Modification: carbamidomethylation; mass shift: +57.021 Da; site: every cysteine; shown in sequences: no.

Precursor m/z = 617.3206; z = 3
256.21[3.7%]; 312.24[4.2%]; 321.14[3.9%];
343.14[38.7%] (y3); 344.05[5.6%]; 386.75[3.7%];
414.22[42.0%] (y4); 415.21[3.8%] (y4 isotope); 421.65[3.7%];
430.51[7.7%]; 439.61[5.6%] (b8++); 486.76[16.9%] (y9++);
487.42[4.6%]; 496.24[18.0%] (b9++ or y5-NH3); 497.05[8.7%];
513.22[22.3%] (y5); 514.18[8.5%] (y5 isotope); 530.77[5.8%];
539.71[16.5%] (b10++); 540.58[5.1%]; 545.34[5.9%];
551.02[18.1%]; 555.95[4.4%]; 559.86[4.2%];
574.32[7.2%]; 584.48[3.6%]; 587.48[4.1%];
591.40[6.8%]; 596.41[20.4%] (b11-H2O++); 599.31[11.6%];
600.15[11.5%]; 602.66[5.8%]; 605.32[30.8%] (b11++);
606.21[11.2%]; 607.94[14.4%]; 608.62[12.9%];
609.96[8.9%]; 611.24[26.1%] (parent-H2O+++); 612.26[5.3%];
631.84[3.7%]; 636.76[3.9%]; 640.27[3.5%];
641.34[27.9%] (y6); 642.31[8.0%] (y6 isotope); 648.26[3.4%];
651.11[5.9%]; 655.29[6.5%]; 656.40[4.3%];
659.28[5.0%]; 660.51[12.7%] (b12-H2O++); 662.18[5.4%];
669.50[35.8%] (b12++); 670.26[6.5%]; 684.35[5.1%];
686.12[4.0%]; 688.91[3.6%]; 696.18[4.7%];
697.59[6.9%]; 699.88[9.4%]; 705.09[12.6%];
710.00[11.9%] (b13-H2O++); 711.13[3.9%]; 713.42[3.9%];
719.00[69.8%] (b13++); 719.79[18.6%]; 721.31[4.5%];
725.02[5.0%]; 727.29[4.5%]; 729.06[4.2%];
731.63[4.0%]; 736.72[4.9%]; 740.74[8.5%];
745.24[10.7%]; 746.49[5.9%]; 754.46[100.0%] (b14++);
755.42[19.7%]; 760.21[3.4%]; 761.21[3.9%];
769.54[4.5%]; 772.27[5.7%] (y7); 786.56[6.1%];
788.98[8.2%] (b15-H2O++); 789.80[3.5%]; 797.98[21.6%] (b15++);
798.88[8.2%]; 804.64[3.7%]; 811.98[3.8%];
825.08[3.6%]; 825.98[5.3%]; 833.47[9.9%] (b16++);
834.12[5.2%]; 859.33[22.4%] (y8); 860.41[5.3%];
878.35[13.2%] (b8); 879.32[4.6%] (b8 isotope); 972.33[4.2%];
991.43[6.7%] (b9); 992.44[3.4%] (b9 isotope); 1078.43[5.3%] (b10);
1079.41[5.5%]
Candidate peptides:
  LQHVEDGVLSMQVASAR[Label:13C(6)15N(4)]	99%
PTMs: a heavy SILAC label on R17 | Molecular formula: C71[13C]6H130N20[15N]4O26S | Monoisotopic mass: 1848.9392 Da | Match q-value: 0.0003 | Taxon: Homo sapiens | Observed mass: 1848.940 Da | Order taken from the database: L1-V8

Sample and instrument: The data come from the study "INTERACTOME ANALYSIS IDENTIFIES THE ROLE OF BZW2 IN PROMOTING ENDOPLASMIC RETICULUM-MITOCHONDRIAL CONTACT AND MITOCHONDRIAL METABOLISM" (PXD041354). Sample species: Homo sapiens. Experimental condition: strain: HEK293; material: cells; genotype: stable BZW2 expression; extract: anti-FLAG immunoprecipitation. The protein sample was treated with trypsin for digestion. Instrument and fragmentation method: Orbitrap Fusion, CID. Low-resolution MS/MS; allow 0.5 m/z on fragment masses.